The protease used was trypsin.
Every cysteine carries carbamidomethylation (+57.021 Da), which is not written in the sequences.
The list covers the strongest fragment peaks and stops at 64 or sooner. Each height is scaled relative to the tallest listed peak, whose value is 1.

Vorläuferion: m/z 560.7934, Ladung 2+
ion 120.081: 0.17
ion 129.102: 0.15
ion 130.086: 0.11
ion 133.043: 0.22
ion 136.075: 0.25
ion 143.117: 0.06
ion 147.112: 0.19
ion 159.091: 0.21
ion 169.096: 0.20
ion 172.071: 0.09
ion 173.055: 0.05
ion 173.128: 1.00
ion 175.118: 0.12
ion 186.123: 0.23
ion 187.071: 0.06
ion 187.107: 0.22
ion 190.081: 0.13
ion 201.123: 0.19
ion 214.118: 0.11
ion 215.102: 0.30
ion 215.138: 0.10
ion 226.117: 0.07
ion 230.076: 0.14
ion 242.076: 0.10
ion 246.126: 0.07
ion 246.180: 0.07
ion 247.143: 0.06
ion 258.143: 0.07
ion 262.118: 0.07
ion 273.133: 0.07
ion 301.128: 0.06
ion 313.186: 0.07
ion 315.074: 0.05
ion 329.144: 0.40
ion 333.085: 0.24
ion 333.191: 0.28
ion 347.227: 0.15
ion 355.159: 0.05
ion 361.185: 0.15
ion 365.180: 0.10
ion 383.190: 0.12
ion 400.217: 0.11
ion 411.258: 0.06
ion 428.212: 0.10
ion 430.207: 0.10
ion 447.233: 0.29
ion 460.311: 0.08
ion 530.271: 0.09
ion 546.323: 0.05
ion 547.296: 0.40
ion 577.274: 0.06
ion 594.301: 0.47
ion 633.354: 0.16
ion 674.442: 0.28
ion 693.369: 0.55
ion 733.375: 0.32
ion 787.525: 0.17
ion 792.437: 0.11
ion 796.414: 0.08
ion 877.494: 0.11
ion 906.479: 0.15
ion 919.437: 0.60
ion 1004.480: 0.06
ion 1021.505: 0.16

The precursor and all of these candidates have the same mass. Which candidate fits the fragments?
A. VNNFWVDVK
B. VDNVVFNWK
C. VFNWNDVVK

B; VDNVVFNWK.

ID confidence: 99%
Fragment ions:
120.081	immonium F
129.102	y1-H2O
130.086	y1-NH3
147.112	y1
159.091	immonium W
187.107	a2
215.102	b2
313.186	internal NVV
329.144	b3
333.191	y2
361.185	internal VFN
400.217	a4
428.212	b4
430.207	y3-NH3
447.233	y3
577.274	y4-NH3
594.301	y4
693.369	y5
792.437	y6
906.479	y7
1004.480	y8-NH3
1021.505	y8